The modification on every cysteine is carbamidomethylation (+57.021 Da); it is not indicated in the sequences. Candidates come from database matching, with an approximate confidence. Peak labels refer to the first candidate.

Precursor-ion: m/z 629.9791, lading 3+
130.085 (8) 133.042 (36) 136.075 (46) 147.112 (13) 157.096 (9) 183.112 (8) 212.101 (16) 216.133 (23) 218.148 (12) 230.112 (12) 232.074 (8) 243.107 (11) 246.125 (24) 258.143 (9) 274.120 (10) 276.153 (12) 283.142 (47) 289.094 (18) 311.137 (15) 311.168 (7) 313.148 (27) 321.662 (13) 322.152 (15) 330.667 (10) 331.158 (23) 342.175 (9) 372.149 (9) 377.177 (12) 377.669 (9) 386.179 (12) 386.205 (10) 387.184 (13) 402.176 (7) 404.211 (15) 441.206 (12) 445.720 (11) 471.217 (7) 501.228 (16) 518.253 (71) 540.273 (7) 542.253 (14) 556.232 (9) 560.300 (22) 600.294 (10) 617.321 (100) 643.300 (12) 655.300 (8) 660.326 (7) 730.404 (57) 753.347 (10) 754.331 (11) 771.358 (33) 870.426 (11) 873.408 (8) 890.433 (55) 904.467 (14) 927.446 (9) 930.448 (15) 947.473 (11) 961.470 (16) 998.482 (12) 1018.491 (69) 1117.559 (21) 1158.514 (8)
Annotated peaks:
- 147.112: y1 +K
- 276.153: y2 +E
- 404.211: y3 +Q
- 518.253: y4 +N
- 617.321: y5 +V
- 730.404: y6 +I
- 890.433: y7 +C
- 445.720: y7(2+)
- 961.470: y8 +A
- 1018.491: y9 +G
- 1117.559: y10 +V
- 216.133: b2 +SK
- 331.158: b3 +D
- 542.253: b5 +PN
- 643.300: b6 +T
- 322.152: b6(2+)
- 771.358: b7 +Q
- 386.179: b7(2+)
- 870.426: b8 +V
- 927.446: b9 +G
- 998.482: b10 +A
- 1158.514: b11 +C
- 130.085: y1-17
- 258.143: y2-18
- 386.205: y3-18
- 387.184: y3-17
- 501.228: y4-17
- 600.294: y5-17
- 873.408: y7-17
- 313.148: b3-18
- 753.347: b7-18
- 754.331: b7-17
- 377.177: b7-18(2+)
- 377.669: b7-17(2+)
- 157.096: VG internal
- 212.101: PN internal
- 230.112: TQ internal
- 232.074: AC internal
- 243.107: NQ internal
- 246.125: CI-28 internal
- 274.120: CI internal
- 289.094: GAC internal
- 342.175: VNQ internal
- 372.149: NQE internal
- 402.176: GACI internal
- 441.206: PNTQ internal
- 471.217: VNQE internal
- 540.273: PNTQV internal
- 133.042: imm. C(cam)
Matches:
- SKDPNTQVGACIVNQEK: very high
Modifications: only the fixed ones | Formula: C77H130N24O29S | Theoretical neutral mass: 1886.9156 Da | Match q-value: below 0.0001 | Observed mass: 1886.915 Da

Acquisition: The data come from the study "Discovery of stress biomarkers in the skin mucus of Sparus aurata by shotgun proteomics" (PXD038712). Sample from Sparus aurata. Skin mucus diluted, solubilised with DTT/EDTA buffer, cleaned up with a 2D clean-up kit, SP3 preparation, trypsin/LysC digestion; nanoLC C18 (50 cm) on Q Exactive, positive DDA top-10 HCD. Conditions of this sample: material: skin mucus; treatment: repeated net-handling. Enzymatic digestion was performed using trypsin. Instrument = Q Exactive.